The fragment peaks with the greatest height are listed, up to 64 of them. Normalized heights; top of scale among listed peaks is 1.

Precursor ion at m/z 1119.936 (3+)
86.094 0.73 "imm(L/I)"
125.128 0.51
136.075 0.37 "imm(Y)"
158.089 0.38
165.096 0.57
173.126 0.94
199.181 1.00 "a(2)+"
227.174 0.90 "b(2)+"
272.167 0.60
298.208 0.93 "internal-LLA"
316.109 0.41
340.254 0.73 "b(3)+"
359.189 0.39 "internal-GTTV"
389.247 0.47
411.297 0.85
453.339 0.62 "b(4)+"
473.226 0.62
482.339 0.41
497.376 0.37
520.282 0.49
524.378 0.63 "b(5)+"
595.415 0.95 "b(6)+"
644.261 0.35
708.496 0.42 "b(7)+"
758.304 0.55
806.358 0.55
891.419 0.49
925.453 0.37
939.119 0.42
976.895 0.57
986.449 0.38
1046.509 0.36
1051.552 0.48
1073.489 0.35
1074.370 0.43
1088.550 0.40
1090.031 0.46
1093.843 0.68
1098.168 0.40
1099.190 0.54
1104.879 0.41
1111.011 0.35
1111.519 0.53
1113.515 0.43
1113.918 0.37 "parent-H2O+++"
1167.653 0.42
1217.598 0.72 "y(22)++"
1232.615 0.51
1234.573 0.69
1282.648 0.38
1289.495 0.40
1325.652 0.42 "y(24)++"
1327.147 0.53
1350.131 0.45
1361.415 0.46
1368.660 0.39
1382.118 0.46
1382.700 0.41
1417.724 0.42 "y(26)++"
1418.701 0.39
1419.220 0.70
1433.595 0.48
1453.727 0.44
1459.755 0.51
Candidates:
  ILLLAALSEGTTVLDNLLDSEDIHYM(+15.99)LGALK - about even, 60%

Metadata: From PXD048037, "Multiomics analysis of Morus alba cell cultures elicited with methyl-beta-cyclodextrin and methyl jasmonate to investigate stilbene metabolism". Origin (species): Morus alba. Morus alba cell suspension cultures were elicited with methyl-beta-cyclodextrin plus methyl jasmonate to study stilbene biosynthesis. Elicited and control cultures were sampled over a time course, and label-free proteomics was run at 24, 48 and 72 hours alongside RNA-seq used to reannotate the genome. The sample: material: suspension culture cells; extract: total protein, phenol extraction, tryptic digest. Protease: trypsin. MS instrument: 6550 iFunnel Q-TOF LC/MS | fragmentation: CID.